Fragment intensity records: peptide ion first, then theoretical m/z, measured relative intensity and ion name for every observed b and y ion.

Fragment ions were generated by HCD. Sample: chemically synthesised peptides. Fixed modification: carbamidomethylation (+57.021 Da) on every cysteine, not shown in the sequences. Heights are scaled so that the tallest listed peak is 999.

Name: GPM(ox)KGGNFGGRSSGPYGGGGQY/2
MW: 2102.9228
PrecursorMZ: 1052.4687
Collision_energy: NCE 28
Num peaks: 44
155.081 124 b2
302.117 270 b3
310.140 74 y2
367.161 23 y3
424.183 17 y4
430.212 372 b4
481.204 67 y5
487.233 158 b5
538.226 306 y6
544.255 97 b6
653.802 19 b14++
658.298 140 b7
701.289 41 y7
783.860 224 b16++
798.342 304 y8
805.366 198 b8
812.370 213 b17++
840.881 235 b18++
855.363 348 y9
862.388 76 b9
869.392 269 b19++
897.902 272 b20++
901.914 697 y19++
919.409 23 b10
942.395 103 y10
961.932 999 b21++
975.432 196 y20++
1023.958 141 y21++
1029.427 126 y11
1075.510 99 b11
1162.542 46 b12
1185.528 98 y12
1242.550 205 y13
1249.574 108 b13
1299.571 368 y14
1306.596 128 b14
1446.640 217 y15
1560.683 84 y16
1566.712 133 b16
1617.704 200 y17
1623.733 36 b17
1674.725 609 y18
1802.820 101 y19
1949.856 21 y20

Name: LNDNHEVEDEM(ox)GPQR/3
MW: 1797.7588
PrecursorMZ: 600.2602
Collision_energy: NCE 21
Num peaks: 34
175.119 138 y1
200.619 40 y3++
228.134 134 b2
229.130 19 y4++
302.647 179 y5++
343.161 18 b3
362.156 16 b6++
367.169 107 y6++
400.230 166 y3
411.691 94 b7++
424.682 126 y7++
457.252 689 y4
476.212 164 b8++
489.203 88 y8++
533.725 202 b9++
538.737 35 y9++
594.263 999 b5
598.247 351 b10++
604.287 400 y5
671.764 397 b11++
700.275 110 b12++
723.306 45 b6
728.810 43 y12++
733.330 107 y6
786.323 410 y13++
812.831 136 b14++
822.374 137 b7
843.345 409 y14++
848.357 220 y7
951.417 133 b8
977.399 115 y8
1066.444 125 b9
1195.486 86 b10
1399.543 10 b12

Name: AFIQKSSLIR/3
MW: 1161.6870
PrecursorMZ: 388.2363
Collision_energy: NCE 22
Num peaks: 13
175.119 26 y1
219.113 203 b2
288.203 45 y2
332.197 10 b3
352.227 66 y6++
401.287 36 y3
416.256 202 y7++
472.798 999 y8++
488.319 59 y4
546.332 327 y9++
575.351 172 y5
703.446 288 y6
831.505 33 y7

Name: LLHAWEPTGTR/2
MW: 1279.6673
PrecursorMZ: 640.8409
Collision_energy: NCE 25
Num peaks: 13
175.119 104 y1
227.175 37 b2
364.234 364 b3
435.271 207 b4
527.757 999 y9++
531.289 236 y5
584.299 51 y10++
621.351 45 b5
660.331 199 y6
750.393 66 b6
846.410 407 y7
917.448 408 y8
1054.506 41 y9